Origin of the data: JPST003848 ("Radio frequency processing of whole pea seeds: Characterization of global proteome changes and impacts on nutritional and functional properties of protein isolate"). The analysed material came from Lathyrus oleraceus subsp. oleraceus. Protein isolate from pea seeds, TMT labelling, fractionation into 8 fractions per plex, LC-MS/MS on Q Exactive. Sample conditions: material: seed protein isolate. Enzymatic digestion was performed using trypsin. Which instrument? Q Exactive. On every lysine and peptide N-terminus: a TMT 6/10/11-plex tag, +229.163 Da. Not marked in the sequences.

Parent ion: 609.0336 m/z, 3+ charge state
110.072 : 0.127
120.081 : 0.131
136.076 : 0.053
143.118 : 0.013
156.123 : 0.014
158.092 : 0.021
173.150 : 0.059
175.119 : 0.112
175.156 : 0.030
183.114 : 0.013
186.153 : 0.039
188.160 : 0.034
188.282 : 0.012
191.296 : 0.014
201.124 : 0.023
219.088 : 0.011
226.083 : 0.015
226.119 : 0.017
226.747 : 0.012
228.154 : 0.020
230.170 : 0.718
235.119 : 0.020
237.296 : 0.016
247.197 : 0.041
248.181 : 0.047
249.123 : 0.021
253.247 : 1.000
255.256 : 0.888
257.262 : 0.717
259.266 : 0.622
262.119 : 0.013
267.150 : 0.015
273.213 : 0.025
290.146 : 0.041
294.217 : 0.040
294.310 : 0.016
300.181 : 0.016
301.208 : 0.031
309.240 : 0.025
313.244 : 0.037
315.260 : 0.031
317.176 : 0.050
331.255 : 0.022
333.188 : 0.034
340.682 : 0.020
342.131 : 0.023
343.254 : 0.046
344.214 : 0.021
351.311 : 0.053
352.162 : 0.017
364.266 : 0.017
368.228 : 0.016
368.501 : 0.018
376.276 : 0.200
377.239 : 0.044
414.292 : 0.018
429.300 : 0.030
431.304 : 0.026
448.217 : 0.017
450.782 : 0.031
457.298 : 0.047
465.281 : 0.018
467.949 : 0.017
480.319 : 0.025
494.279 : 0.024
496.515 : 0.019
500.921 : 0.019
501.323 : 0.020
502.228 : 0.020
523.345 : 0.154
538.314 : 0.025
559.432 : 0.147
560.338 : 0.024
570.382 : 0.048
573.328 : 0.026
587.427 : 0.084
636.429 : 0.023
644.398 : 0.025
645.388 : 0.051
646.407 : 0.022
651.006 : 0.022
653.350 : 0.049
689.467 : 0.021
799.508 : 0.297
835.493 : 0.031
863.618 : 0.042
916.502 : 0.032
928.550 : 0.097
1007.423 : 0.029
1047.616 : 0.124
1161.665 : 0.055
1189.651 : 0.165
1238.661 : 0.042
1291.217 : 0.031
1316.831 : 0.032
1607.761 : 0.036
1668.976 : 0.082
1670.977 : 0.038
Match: KPDEFNIFK, 99%
Modifications: only the fixed ones | Chemical formula: C78[13C]12H140N15[15N]3O21 | Calculated mass: 1824.0754 Da | Precursor mass error: +2.0 ppm | Share of listed intensity explained: 28% | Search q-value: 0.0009 | Residues whose order the peaks leave open: P2-D3
Fragment ions:
376.276  y1
523.345  y2
636.429  y3
1238.661  y8
587.427  b1
294.217  b1++
799.508  b3
928.550  b4
538.314  b5++
1189.651  b6
559.432  a1
1161.665  a6
120.081  Imm-F
230.170  whole tag